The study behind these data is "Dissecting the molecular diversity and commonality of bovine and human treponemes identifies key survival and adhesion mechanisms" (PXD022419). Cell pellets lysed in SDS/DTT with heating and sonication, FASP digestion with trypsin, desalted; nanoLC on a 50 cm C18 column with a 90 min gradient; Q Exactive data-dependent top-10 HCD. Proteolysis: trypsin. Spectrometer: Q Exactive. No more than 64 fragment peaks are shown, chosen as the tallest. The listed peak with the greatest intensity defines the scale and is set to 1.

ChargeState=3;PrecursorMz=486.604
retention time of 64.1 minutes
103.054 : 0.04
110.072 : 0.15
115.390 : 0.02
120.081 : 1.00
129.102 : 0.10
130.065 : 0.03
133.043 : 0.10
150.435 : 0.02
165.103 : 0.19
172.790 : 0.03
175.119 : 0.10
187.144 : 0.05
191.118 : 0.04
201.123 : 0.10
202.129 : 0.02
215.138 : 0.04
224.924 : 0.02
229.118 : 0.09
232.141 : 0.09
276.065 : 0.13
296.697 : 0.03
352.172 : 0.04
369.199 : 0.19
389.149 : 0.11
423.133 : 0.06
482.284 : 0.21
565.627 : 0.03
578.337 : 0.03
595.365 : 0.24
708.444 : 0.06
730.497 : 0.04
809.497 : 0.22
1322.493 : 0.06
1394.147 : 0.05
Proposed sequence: FC[Carbamidomethyl]DLITILIHGR
Match confidence: firm
Modifications: carbamidomethylation on C2
Elemental formula: C66H108N18O17S
Calculated mass: 1456.7861 Da
Backbone bonds with an ion: 8 of 11
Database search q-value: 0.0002
Source protein: 2-dehydropantoate 2-reductase (TPE_0341, S5ZJV2)
Stretches of unproven order: F1-D3
Matched peaks: y1 at 175.12, y2 at 232.14, y3 at 369.20, y4 at 482.28, y5 at 595.37, y6 at 708.44, y7 at 809.50, b3 at 423.13, y3-NH3 at 352.17, y5-NH3 at 578.34, internal IT-CO at 187.14, internal DL-CO at 201.12, internal IT at 215.14, internal DL at 229.12, internal C[Carbamidomethyl]D at 276.07, internal C[Carbamidomethyl]DL at 389.15, immonium H at 110.07, immonium F at 120.08, immonium C(cam) at 133.04